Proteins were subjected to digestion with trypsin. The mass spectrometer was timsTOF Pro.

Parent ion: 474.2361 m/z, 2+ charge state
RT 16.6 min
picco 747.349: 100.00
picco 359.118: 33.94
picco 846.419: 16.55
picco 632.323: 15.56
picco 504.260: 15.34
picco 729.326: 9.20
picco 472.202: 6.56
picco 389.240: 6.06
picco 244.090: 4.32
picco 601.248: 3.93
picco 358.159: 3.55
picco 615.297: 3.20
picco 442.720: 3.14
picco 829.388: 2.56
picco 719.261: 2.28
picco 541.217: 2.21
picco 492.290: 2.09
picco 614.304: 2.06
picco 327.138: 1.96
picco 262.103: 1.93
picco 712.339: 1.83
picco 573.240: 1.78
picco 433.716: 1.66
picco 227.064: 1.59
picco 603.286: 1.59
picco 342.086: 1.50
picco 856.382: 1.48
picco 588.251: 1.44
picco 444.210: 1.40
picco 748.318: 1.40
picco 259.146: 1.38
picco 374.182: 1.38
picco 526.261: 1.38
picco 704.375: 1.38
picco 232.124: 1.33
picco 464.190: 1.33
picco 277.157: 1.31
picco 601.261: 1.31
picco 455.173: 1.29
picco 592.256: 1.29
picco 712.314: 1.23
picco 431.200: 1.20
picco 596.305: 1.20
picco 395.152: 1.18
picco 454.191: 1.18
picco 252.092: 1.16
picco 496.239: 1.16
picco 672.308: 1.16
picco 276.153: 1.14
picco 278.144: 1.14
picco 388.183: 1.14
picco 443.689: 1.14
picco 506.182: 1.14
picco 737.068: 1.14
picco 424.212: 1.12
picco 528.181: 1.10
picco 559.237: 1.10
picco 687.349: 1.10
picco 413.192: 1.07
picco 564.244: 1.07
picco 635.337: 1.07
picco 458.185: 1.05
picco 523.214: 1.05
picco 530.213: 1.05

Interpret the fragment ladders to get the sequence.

The neutral mass calculated from the precursor m/z 474.2361 and charge 2+ is 946.458 Da.

From the C-terminus, the y series, with water plus one proton (19.018) as its origin:
y2 276.153: +257.135 = a mass that would fit A + W, or E + K, or R + T
y3 389.240: +113.087 = L/I
y4 504.260: +115.020 = D
y5 632.323: +128.063 = Q
y6 747.349: +115.026 = D
y7 846.419: +99.070 = V
Gap between the last y ion and the whole peptide (MH+): 101.05 = T

Here is the b series, read from the N-terminus and starting from a proton (1.007):
b(n) 444.210: +443.203 = a gap that this step does not resolve
b(n) 559.237: +115.027 = D
b(n) 672.308: +113.071 = L/I
From the end of the b ladder to the whole peptide (MH+, less water): 257.15 = a mass that would fit E + K, or R + T

Result: TVDQDL<gap 257.135>, incomplete where a mass is shown. I and L are not distinguished.

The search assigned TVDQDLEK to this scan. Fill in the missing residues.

257.135 Da is EK, whose residues add up to 257.138.
The whole peptide comes to 946.461 Da, against 946.458 measured.

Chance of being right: 0.99
Labelled peaks:
mz,ion
747.349,y6
359.118,internal DQD
846.419,y7
632.323,y5
504.260,y4
472.202,internal DQDL
389.240,y3
244.090,internal DQ
358.159,internal DLE
615.297,y5-NH3
829.388,y7-NH3
541.217,b5-H2O
614.304,y5-H2O
444.210,b4
374.182,y6(2+)
672.308,b6
276.153,y2
559.237,b5
458.185,internal VDQD